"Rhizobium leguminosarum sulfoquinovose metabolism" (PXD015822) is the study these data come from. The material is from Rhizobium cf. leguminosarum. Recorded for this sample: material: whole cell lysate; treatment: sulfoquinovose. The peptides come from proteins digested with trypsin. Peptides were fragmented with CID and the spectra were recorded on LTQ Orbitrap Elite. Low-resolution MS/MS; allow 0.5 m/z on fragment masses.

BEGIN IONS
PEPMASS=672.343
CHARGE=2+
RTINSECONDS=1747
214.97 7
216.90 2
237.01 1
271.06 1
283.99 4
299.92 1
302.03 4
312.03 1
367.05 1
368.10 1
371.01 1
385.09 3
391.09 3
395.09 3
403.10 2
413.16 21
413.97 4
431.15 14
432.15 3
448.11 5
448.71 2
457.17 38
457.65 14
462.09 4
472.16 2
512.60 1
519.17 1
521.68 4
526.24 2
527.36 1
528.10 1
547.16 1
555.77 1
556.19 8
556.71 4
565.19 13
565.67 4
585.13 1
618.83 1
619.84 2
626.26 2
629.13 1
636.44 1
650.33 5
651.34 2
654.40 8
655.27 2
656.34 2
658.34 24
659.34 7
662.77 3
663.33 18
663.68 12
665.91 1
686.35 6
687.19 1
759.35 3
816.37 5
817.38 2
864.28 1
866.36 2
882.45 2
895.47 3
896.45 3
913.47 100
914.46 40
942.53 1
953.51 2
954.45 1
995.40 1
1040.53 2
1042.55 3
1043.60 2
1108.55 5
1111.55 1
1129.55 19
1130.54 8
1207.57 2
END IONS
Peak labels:
302.03  b3
391.09  y3
413.16  b4-H2O
413.97  b4-H2O isotope
431.15  b4
432.15  b4 isotope
457.17  y9(2+)
462.09  y4
521.68  y10(2+)
565.19  y11(2+)
658.34  y6
659.34  y6 isotope
663.33  p-H2O(2+)
686.35  b7
687.19  b7 isotope
759.35  y7
816.37  y8
817.38  y8 isotope
895.47  y9-H2O
913.47  y9
914.46  y9 isotope
1042.55  y10
1043.60  y10 isotope
1129.55  y11
1130.54  y11 isotope
Leading candidate: TLSEPGTPVASER
Probability correct: 0.99
Alternative assignments: none close
Chemical formula: C56H94N16O22
Explained intensity: 71%
Bonds covered: 8 of 12
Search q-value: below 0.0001
Source protein: Oxidoreductase (HLI17_18725, A0A7Y2W6L1)
Residues: 202-214